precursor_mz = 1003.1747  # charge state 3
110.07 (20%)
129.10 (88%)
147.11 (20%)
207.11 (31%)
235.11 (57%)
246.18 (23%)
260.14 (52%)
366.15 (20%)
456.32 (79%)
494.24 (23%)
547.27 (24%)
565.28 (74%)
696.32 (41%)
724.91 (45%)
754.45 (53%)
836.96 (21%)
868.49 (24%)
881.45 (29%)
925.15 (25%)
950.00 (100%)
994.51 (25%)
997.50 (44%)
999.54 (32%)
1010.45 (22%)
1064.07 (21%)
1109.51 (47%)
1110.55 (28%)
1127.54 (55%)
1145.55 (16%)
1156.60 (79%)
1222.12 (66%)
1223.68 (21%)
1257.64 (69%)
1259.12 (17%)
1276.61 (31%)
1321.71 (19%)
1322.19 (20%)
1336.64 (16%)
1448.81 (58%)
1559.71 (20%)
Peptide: AYMKAMGQEVPESHPQLELNPSNPLVK
Confidence: 99%
Calculated mass: 3006.4943 Da
Precursor error: +2.6 ppm
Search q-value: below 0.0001
Source protein: Chaperone protein HtpG (htpG, B2UP42)
Protein positions: 536-562
Organism: Akkermansia muciniphila
Precursor neutral mass: 3006.502 Da
Fragment assignments:
ion	m/z
imm(H)	110.07
y1-H2O+	129.10
y1+	147.11
a2+	207.11
b2+	235.11
y2+	246.18
internal MK	260.14
b3+	366.15
y4+	456.32
b4+	494.24
b5-H2O+	547.27
b5+	565.28
b6+	696.32
y13++	724.91
y7+	754.45
y15++	836.96
y8+	868.49
y25+++	925.15
y17++	950.00
p-NH3+++	997.50
y18++	999.54
b9+	1010.45
y19++	1064.07
b10+	1109.51
b20++	1127.54
y21++	1156.60
y22++	1222.12
y11+	1223.68
y23++	1257.64
b23++	1276.61
y13+	1448.81
b14+	1559.71

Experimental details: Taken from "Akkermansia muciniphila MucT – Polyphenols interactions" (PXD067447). The analysed material came from Akkermansia muciniphila ATCC BAA-835. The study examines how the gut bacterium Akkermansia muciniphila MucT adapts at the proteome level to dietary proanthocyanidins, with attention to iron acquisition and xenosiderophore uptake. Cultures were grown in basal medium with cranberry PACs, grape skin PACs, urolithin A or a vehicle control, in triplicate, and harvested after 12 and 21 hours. Recorded for this sample: strain: MucT (ATCC BAA-835); material: cells; medium: basal medium; treatment: vehicle control; time: 21 h. Enzyme: trypsin. Fragmentation by HCD; spectra measured on Orbitrap Exploris 480.